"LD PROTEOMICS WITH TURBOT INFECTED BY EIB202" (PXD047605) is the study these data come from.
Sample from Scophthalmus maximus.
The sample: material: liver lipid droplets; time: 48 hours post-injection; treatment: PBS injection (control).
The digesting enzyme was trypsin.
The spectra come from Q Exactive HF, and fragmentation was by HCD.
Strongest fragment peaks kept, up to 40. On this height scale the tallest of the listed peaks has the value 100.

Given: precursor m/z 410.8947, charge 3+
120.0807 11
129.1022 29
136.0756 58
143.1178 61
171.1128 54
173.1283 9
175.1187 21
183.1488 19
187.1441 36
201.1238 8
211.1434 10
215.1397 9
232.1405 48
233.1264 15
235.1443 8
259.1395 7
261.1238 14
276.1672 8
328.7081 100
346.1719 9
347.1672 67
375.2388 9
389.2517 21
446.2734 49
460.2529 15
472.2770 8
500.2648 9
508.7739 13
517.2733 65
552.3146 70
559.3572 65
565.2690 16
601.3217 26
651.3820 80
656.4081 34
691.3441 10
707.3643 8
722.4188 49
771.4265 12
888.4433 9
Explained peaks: 175.1187 y1, 232.1405 y2, 347.1672 y3, 460.2529 y4, 517.2733 y5, 259.1395 y5^2, 888.4433 y8, 508.7739 y9^2, 215.1397 b2, 472.2770 b4, 601.3217 b5, 771.4265 b7, 500.2648 b9^2, 187.1441 a2
Interpretation: TLKEELGIDGR
Estimated confidence: near certain, 99%
Mods: none
Formula: C52H91N15O19
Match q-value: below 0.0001
Precursor neutral mass: 1229.662 Da
Order not shown by the fragments: T1-L2